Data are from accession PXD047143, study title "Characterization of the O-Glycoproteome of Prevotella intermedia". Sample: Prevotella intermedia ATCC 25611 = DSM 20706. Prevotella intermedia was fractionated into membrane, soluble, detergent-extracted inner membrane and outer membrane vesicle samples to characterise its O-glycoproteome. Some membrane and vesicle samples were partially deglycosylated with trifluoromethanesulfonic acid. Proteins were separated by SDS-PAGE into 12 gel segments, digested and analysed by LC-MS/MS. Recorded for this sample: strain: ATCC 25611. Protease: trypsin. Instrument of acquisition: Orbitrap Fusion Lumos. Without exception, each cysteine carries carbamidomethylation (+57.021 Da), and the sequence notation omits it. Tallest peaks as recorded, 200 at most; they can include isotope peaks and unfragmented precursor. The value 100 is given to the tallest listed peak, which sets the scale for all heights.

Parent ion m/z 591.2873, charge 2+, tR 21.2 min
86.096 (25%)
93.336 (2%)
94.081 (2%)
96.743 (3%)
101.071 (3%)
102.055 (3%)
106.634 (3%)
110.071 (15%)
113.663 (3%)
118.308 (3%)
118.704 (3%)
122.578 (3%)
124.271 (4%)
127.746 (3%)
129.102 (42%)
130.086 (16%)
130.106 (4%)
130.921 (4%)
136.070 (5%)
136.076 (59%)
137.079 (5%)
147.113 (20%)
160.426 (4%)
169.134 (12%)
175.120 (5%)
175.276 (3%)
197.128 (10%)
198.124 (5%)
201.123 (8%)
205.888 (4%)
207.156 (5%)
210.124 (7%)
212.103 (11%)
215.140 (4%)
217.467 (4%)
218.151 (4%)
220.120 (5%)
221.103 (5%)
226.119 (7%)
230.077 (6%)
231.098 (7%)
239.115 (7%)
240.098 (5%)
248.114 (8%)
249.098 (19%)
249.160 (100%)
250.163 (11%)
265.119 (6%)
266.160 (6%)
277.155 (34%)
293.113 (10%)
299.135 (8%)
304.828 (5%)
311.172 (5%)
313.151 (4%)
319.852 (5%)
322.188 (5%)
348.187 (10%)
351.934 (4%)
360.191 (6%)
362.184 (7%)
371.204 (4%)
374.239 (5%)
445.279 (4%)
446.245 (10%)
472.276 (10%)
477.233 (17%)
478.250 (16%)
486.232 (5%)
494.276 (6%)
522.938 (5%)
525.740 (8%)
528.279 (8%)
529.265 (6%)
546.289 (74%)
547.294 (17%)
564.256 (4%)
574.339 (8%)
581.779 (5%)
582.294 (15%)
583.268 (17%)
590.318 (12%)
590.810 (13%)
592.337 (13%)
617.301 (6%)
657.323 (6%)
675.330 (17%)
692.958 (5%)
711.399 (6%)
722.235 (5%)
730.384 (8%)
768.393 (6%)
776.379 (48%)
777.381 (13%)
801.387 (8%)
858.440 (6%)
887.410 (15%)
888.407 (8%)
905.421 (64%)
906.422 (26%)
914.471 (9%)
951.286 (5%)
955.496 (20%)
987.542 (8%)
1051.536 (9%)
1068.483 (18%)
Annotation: [(147.113, "y1"), (348.187, "y3"), (546.289, "y5"), (675.330, "y6"), (776.379, "y7"), (905.421, "y8"), (1068.483, "y9"), (277.155, "b2"), (129.102, "y1-H2O"), (130.086, "y1-NH3"), (528.279, "y5-H2O"), (529.265, "y5-NH3"), (657.323, "y6-H2O"), (887.410, "y8-H2O"), (525.740, "y9-H2O 2+"), (249.160, "a2"), (231.098, "int(ET)"), (265.119, "int(YE-CO)"), (293.113, "int(YE)"), (313.151, "int(PTN)"), (86.096, "immonium L/I"), (102.055, "immonium E"), (136.076, "immonium Y"), (130.106, "y1-H2O iso1"), (137.079, "immonium Y iso1"), (250.163, "a2 iso1"), (547.294, "y5 iso1"), (777.381, "y7 iso1"), (888.407, "y8-H2O iso1"), (906.422, "y8 iso1")]
Proposed sequence: LYETEPTNSK [firm]
PTMs: none
Formula: C51H80N12O20
Backbone bonds with an ion: 7 of 9
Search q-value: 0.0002
Stretches of unproven order: P6-T7, N8-S9